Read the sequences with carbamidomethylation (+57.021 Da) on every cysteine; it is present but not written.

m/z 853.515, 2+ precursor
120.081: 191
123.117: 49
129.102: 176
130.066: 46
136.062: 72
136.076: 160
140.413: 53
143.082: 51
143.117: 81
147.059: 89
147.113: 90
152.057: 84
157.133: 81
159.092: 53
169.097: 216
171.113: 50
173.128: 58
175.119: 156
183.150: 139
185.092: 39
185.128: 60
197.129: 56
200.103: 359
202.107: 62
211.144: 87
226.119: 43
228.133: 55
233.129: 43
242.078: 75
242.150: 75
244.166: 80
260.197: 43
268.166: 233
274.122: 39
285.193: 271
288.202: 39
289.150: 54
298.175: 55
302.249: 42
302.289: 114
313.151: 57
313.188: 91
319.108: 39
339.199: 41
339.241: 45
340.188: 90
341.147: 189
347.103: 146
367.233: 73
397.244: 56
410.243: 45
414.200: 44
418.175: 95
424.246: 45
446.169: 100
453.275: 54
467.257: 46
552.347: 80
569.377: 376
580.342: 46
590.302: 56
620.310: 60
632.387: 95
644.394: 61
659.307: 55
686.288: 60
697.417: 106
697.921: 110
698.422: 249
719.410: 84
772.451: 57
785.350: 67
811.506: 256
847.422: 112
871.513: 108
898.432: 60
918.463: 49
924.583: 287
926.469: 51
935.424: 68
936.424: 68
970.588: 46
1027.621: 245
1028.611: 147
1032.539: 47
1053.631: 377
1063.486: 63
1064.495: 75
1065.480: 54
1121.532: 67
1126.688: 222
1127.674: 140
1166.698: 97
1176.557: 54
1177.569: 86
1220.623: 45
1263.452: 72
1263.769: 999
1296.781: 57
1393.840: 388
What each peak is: 147.113 y1 +K | 260.197 y2 +L | 644.394 y6 | 772.451 y7 +Q | 871.513 y8 +V | 970.588 y9 +V | 1027.621 y10 +G | 1126.688 y11 +V | 1296.781 y13 +AV | 1393.840 y14 +P | 697.417 y14^2+ | 143.082 b2 +AA | 200.103 b3 +G | 313.188 b4 +L | 410.243 b5 +P | 580.342 b7 +AV | 129.102 y1-18 | 569.377 y5-18 | 285.193 a4 | 552.347 a7 | 242.150 int(AGL) | 268.166 int(GLP) | 367.233 int(PAVV) | 414.200 int(QGLD) | 697.921 y14^2+ isotope
Best hit: AAGLPAVVGVVQGLDVLK
Probability correct: 99%
Mods: none; Calculated mass: 1705.0138 Da; Share of listed intensity explained: 31%; Backbone bonds with an ion: 12 of 17; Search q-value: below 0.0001; Protein match: Bms1-type G domain-containing protein (Esi_0055_0027, D7G469); Neutral mass: 1705.015 Da

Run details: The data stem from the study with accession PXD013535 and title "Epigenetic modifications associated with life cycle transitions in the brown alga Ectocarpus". Sample organism: Ectocarpus siliculosus. Recorded for this sample: strain: Ec32; material: histones from isolated nuclei; extract: acid-extracted histones, SDS-PAGE gel band, protease digest. Enzyme: trypsin. Fragmentation: HCD; instrument: Q Exactive HF-X.